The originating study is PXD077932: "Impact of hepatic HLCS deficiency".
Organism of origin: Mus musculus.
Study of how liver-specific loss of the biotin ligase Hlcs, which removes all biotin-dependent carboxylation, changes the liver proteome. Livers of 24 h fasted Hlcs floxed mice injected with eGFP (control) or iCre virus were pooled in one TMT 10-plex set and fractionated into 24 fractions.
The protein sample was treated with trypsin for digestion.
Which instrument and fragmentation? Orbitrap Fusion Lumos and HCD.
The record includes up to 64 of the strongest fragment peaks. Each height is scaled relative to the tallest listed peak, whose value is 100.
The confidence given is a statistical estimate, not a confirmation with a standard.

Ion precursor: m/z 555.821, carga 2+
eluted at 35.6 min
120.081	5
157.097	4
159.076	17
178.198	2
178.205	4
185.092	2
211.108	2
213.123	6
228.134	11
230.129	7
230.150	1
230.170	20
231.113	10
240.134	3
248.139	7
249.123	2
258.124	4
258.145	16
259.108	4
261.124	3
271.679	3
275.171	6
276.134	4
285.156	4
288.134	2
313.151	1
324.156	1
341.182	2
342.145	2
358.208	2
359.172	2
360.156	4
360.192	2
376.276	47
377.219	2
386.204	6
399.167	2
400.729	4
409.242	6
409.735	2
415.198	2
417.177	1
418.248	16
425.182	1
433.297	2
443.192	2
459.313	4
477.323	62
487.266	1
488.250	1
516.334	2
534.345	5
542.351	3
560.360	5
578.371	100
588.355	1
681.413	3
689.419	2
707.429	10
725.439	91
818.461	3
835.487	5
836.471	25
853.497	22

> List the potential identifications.
1) TGVQFTTK[TMT6plex], probability 0.99

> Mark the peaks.
120.081 (imm(F)) | 157.097 (internal GV) | 159.076 (b2) | 228.134 (internal VQ) | 230.150 (a3) | 230.170 (intact tag) | 231.113 (internal FT-H2O) | 240.134 (b3-H2O) | 248.139 (internal QF-CO) | 249.123 (internal FT) | 258.145 (b3) | 276.134 (internal QF) | 285.156 (internal GVQ) | 358.208 (a4) | 376.276 (y1) | 386.204 (b4) | 418.248 (y5-H2O++) | 459.313 (y2-H2O) | 477.323 (y2) | 560.360 (y3-H2O) | 578.371 (y3) | 707.429 (y4-H2O) | 725.439 (y4) | 835.487 (y5-H2O) | 836.471 (y5-NH3) | 853.497 (y5)

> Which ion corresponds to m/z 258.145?
m/z 258.145 is labelled b3, which refers to the first 3 residues (TGV), charge 1+.

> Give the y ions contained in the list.
y1, y2, y3, y4 and y5.